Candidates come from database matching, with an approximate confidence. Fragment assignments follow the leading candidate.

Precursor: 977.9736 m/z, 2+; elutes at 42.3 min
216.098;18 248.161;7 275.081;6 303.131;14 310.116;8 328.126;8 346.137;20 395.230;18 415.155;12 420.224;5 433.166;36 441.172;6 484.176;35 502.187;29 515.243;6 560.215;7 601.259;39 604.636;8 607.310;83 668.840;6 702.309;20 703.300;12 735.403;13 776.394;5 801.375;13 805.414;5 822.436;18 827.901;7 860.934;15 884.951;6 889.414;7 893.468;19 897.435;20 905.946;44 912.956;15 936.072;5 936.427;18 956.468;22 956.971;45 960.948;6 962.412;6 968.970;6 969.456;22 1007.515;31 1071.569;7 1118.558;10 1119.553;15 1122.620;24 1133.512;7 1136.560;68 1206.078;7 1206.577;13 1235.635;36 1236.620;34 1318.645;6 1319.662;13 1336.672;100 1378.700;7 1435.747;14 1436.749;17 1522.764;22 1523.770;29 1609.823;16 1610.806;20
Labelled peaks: 248.161 [y2], 395.230 [y3], 607.310 [y5], 735.403 [y6], 822.436 [y7], 893.468 [y8], 1007.515 [y9], 1136.560 [y10], 1235.635 [y11], 1336.672 [y12], 668.840 [y12++], 1435.747 [y13], 1522.764 [y14], 1609.823 [y15], 805.414 [y15++], 912.956 [y17++], 346.137 [b3], 433.166 [b4], 1133.512 [b11], 1118.558 [y10-H2O], 1318.645 [y12-H2O], 1319.662 [y12-NH3], 860.934 [y16-NH3++], 328.126 [b3-H2O], 415.155 [b4-H2O], 502.187 [b5-H2O], 601.259 [b6-H2O], 702.309 [b7-H2O], 703.300 [b7-NH3], 801.375 [b8-H2O], 968.970 [p-H2O++], 969.456 [p-NH3++], 216.098 [internal SQ], 303.131 [internal SQS], 1436.749 [y13 isotope], 1523.770 [y14 isotope]
Sequences that fit:
* (carb)-SSQSSVTVENASKPDFTK (confidence 99%)
PTMs: carbamylation on the N-terminus | Formula: C81H131N23O33 | Theoretical neutral mass: 1953.9280 Da | Share of listed intensity explained: 67% | Backbone bonds with an ion: 14 of 17 | Protein: Zinc finger protein 280C (ZNF280C, Q8ND82) | Position in protein: 114-131 | Taxon: Homo sapiens | Measured neutral mass: 1953.933 Da | Residues the ladder does not order: S2-Q3, P14-D15, T17-K18

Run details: The analysed material came from Homo sapiens. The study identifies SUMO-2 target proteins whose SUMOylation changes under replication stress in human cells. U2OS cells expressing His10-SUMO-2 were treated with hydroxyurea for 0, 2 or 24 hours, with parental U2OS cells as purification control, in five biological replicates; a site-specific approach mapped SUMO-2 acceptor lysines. Recorded for this sample: strain: U2OS; treatment: untreated; time: 0 h; extract: His10-SUMO-2 conjugate purification (denaturing). Digestion of the proteins employed trypsin. The technique used to fragment the peptides was HCD.